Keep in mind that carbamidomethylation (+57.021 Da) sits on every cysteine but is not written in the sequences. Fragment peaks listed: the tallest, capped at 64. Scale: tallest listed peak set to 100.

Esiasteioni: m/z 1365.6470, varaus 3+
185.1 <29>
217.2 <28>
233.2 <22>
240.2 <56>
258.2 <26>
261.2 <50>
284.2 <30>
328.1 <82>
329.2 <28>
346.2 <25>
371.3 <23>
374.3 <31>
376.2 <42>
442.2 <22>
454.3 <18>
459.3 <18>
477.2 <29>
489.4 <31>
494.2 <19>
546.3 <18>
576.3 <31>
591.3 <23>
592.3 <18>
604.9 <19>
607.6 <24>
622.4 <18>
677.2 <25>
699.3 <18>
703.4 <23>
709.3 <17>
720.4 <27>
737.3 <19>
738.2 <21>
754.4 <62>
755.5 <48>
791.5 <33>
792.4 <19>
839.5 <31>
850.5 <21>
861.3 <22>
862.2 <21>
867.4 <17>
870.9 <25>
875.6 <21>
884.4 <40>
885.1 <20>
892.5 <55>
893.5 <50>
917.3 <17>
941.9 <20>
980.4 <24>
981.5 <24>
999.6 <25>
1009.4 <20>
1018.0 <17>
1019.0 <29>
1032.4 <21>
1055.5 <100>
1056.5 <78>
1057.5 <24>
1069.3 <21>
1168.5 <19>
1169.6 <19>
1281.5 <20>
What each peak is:
b3	258.2
y2	261.2
b4	371.3
y3	374.3
b5	442.2
y4	489.4
y5	576.3
b7	703.4
b13++	720.4
y7	791.5
y7 13C	792.4
y8	892.5
y17++	1018.0
y9	1055.5
y9 13C	1056.5
y10	1168.5
Hits:
1. GSIIANM[Oxidation]LQEHDNPFTLYPYDTNYLIYTNTSDLNK	90%
Elemental formula: C183H272N44O61S | Calculated monoisotopic mass: 4093.9255 Da | Share of listed intensity explained: 31% | Backbone bonds with an ion: 14 of 34 | Precursor neutral mass: 4093.919 Da

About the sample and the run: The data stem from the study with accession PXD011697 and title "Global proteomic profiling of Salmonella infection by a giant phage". This one is from Salmonella phage SPN3US. Conditions of this sample: material: cells; medium: M9CA medium with glucose. The peptides result from digestion with trypsin. Spectra were acquired on Orbitrap Fusion Lumos. Fragments were measured at unit resolution, so match them within 0.5 m/z.